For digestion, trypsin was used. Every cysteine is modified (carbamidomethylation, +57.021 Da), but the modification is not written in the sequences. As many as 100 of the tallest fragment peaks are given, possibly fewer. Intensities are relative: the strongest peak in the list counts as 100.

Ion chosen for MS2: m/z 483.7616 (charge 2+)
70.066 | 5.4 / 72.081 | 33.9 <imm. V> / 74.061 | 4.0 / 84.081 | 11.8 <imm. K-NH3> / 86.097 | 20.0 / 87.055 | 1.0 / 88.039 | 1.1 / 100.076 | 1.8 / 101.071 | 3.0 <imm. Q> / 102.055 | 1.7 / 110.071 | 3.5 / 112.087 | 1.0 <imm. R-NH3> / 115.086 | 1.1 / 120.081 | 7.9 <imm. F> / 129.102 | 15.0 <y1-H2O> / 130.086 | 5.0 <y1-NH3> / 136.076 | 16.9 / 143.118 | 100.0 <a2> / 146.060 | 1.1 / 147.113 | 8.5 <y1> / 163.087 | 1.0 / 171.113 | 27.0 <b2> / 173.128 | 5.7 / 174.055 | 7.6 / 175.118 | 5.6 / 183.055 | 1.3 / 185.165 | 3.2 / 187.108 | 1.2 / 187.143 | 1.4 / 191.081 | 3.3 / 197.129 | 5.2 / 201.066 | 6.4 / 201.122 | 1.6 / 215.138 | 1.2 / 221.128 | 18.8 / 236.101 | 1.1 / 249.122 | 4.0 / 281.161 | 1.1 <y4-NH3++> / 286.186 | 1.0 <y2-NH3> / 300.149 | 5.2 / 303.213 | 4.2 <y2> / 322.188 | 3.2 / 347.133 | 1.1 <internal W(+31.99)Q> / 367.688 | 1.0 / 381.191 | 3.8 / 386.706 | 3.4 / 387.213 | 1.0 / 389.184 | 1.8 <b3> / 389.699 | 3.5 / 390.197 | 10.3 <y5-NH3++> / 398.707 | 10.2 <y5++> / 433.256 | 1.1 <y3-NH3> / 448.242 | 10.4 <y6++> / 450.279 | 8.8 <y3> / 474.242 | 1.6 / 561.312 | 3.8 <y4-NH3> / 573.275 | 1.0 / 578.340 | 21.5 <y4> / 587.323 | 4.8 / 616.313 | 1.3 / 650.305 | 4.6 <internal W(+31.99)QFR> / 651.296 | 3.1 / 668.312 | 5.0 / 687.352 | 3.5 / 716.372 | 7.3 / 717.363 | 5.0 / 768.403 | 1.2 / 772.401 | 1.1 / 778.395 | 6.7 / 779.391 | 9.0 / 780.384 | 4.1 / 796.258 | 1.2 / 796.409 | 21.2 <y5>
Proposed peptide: AVW(+31.99)QFRK (prob. 90%)
Modified residues: dioxidation on W3
Chemical formula: C45H67N13O11
Theoretical neutral mass: 965.5083 Da
Matched intensity: 61%
Bond coverage: 6 of 6
Protein's organism: Homo sapiens
Order taken from the database: none